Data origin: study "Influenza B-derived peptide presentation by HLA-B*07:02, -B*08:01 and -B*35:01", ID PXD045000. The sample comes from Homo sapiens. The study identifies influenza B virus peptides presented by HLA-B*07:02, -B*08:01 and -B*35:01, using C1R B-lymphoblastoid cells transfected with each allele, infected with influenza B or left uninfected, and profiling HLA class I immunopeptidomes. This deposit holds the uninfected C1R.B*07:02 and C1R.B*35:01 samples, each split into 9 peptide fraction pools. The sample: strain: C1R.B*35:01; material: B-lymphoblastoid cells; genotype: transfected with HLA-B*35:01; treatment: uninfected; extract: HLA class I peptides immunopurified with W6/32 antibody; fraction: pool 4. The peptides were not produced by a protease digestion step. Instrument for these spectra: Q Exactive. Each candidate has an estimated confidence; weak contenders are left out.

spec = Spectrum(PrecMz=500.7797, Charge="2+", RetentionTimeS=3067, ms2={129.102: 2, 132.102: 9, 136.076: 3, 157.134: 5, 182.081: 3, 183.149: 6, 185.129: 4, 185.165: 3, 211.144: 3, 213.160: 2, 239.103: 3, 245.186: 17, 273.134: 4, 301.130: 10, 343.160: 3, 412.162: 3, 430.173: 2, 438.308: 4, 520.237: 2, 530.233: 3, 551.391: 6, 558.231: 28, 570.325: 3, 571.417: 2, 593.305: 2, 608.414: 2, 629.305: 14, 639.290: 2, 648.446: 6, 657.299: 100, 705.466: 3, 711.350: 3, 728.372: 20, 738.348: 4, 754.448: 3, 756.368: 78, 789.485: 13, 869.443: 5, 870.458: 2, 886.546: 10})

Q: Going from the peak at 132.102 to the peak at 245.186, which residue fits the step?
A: The peaks are 113.084 apart, matching leucine or isoleucine (L/I) with residue mass 113.084.

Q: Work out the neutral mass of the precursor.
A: From (m/z − 1.00728) × 2 we get 999.545 Da.

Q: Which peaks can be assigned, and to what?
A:
y1 +L	132.102
y2 +I	245.186
b2 +HY	301.130
b3 +E	430.173
b5 +GA	558.231
b6 +V	657.299
b7 +V	756.368
b3-18	412.162
b6-18	639.290
a2	273.134
a5	530.233
a6	629.305
a7	728.372
int(VI-28)	185.165
int(VI)	213.160
immonium Y	136.076

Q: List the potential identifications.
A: HYEGAVVIL - high, 99%

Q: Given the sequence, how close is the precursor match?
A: Error +5.9 ppm vs. calculated m/z 500.7767.

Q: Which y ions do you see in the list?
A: y1 and y2.

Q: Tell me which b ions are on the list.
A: b2, b3, b5, b6 and b7.